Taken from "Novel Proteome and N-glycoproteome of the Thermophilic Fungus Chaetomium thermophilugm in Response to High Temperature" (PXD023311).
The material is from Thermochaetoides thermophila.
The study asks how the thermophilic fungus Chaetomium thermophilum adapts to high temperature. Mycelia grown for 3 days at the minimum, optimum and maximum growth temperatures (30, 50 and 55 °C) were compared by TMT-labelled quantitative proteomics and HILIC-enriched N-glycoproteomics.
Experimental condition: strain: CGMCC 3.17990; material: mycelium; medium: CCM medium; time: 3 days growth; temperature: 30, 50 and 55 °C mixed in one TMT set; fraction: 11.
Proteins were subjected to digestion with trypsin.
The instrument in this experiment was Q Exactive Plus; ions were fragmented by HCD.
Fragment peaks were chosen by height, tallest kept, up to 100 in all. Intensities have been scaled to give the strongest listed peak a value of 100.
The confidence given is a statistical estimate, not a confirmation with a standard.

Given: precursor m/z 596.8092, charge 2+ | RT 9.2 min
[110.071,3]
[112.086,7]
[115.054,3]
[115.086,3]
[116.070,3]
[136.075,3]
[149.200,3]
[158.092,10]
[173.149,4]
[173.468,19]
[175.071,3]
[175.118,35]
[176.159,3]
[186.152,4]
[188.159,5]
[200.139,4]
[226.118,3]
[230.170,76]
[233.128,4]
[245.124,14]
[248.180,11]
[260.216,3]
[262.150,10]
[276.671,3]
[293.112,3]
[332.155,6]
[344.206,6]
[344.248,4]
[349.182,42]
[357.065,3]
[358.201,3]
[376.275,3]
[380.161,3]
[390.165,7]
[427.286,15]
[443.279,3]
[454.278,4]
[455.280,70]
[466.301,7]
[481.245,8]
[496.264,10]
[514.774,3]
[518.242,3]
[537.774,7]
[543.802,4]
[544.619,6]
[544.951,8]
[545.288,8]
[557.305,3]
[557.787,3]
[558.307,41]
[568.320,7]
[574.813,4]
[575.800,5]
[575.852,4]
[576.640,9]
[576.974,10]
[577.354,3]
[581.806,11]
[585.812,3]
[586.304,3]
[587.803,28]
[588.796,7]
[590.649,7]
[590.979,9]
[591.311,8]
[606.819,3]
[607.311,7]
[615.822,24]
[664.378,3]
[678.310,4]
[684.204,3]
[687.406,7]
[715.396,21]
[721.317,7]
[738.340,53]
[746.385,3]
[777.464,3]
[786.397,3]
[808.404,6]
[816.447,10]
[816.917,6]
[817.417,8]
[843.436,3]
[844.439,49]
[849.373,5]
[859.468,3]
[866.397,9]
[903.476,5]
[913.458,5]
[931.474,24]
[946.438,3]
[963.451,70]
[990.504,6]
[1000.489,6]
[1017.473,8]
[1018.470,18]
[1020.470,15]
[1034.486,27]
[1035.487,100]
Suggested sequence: (tmt)-PQPYESSR (confidence 99%)
Mods: a TMT 6/10/11-plex tag on the N-terminus | Formula: C49[13C]4H82N13[15N]O17 | Theoretical neutral mass: 1191.6087 Da | Explained intensity: 44% | Cleavages seen: 6 of 7 | Protein: Peroxin 22-like protein (CTHT_0007180, G0RYM1) | Protein's organism: Chaetomium thermophilum | Measured neutral mass: 1191.604 Da
Identified fragments: 112.086: imm. R-NH3; 136.075: imm. Y; 158.092: y1-NH3; 175.118: y1; 230.170: intact tag; 245.124: y2-NH3; 262.150: y2; 332.155: y3-NH3; 349.182: y3; 390.165: int. PYE; 427.286: a2; 455.280: b2; 587.803: precursor-H2O^2+; 715.396: b4; 721.317: y6-NH3; 738.340: y6; 816.447: a5; 844.439: b5; 849.373: y7-NH3; 866.397: y7; 903.476: a6; 913.458: b6-H2O; 931.474: b6; 1000.489: b7-H2O